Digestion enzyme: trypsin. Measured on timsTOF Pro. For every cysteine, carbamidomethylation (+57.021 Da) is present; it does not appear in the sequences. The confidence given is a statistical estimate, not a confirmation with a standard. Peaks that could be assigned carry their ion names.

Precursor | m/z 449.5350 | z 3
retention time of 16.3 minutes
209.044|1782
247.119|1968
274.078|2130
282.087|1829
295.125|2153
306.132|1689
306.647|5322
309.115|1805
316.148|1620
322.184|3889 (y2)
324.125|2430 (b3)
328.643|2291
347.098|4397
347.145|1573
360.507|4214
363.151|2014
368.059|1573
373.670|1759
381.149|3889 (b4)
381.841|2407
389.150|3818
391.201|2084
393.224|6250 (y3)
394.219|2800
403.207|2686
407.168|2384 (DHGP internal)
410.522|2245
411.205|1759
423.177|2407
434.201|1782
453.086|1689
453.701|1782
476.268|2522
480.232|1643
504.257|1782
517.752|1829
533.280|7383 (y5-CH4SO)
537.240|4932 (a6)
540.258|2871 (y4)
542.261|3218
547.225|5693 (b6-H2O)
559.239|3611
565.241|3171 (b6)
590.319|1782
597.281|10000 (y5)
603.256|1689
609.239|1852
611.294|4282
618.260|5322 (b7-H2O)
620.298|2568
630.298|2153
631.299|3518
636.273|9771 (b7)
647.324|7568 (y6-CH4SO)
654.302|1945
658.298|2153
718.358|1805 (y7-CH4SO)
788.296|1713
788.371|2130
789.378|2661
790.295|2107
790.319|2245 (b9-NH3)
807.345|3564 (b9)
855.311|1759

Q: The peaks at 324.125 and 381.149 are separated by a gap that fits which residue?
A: The interval measures 57.024 and matches glycine (G), residue mass 57.021.

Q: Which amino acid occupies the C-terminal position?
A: Arginine, written R.

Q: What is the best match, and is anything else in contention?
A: ADHGPSANGM[+15.9949]AFR (confident)

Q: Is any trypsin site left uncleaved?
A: There are none.

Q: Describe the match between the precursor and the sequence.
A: The expected m/z is 449.5351, making the error -0.1 ppm.

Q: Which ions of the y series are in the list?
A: y2, y3, y4 and y5.

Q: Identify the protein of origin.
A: 4-hydroxyphenylpyruvate dioxygenase (CCNA_02616, A0A0H3CB33), residues 73 to 85.